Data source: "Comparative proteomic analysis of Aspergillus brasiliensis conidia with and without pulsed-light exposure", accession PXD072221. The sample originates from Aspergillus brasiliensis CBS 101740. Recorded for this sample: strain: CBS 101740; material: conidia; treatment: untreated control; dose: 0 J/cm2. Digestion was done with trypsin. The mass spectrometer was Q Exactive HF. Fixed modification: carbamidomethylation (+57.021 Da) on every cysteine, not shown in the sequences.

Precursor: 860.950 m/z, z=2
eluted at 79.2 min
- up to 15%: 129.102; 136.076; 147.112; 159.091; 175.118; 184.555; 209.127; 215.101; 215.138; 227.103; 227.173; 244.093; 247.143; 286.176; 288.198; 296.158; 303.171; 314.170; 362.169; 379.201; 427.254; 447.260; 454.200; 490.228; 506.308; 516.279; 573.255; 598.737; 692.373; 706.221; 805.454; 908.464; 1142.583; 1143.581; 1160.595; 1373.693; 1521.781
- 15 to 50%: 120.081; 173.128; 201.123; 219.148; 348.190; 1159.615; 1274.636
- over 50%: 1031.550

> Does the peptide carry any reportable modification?
No, none.

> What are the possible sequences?
- SIFVDQPELGEAFIR, probability 99%

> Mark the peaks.
mz,ion
120.08,F immonium
173.13,a2
175.12,y1
201.12,b2
215.10,internal VD
219.15,internal FV-CO
227.10,internal PE
244.09,internal DQ
247.14,internal FV
288.20,y2
348.19,b3
362.17,internal FVD
447.26,b4
490.23,internal FVDQ
506.31,y4
516.28,y9(2+)
692.37,y6
805.45,y7
1031.55,y9
1142.58,y10-NH3
1143.58,y10-NH3 M+1
1159.62,y10
1274.64,y11
1373.69,y12

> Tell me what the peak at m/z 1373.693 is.
mz=1373.693; ion=y12; description=the last 12 residues (VDQPELGEAFIR), charge 1+

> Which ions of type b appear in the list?
b2, b3 and b4.

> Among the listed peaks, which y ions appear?
y1, y2, y4, y6, y7, y9, y10, y11 and y12.

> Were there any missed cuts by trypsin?
Zero.